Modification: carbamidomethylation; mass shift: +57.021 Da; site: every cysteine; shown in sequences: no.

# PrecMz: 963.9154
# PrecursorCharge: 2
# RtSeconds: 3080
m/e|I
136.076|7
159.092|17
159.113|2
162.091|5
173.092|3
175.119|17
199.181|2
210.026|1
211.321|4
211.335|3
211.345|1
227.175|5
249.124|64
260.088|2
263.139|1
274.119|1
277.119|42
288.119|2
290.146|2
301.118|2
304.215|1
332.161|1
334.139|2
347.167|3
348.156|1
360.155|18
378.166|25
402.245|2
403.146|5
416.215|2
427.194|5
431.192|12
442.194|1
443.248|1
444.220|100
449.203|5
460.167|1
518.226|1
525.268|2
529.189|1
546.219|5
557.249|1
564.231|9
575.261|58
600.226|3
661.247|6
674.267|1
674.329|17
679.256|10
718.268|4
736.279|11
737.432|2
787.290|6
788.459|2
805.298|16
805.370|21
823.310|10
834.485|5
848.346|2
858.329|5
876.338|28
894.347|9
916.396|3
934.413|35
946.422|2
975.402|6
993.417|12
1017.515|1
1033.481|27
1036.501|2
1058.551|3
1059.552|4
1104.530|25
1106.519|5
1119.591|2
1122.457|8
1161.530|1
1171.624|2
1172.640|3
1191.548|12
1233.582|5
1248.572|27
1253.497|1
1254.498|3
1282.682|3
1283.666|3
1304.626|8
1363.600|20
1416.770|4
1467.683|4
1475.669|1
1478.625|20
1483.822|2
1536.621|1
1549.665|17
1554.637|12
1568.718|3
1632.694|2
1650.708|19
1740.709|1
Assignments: 175.119 y1; 290.146 y2; 347.167 y3; 444.220 y4; 575.261 y5; 674.329 y6; 805.370 y7; 934.413 y8; 1033.481 y9; 1191.548 y11; 1248.572 y12; 1363.600 y13; 1478.625 y14; 1549.665 y15; 1650.708 y16; 277.119 b2; 378.166 b3; 449.203 b4; 564.231 b5; 679.256 b6; 736.279 b7; 823.310 b8; 894.347 b9; 993.417 b10; 1122.457 b11; 1253.497 b12; 427.194 y4-NH3; 557.249 y5-H2O; 916.396 y8-H2O; 1632.694 y16-H2O; 360.155 b3-H2O; 431.192 b4-H2O; 546.219 b5-H2O; 661.247 b6-H2O; 718.268 b7-H2O; 805.298 b8-H2O; 876.338 b9-H2O; 975.402 b10-H2O; 249.124 a2; 173.092 internal TA; 260.088 internal DGS; 288.119 internal TAD; 403.146 internal TADD; 136.076 imm Y
Possible sequences:
* (+26)-SYTADDGSAVEMVMPGDR - 60%
* another sequence or form - 40%
Precursor neutral mass: 1925.816 Da

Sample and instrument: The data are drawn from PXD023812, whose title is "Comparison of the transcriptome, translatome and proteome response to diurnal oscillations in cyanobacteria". The sample analysed here came from Synechocystis sp. PCC 6803 substr. GT-I. The sample: strain: PCC 6803 substrain GT-I; material: cells; medium: BG-11; setting: turbidostat photobioreactor, artificial day-night light regime, 7% CO2. Cleavage enzyme: trypsin. Measured on Q Exactive HF (HCD).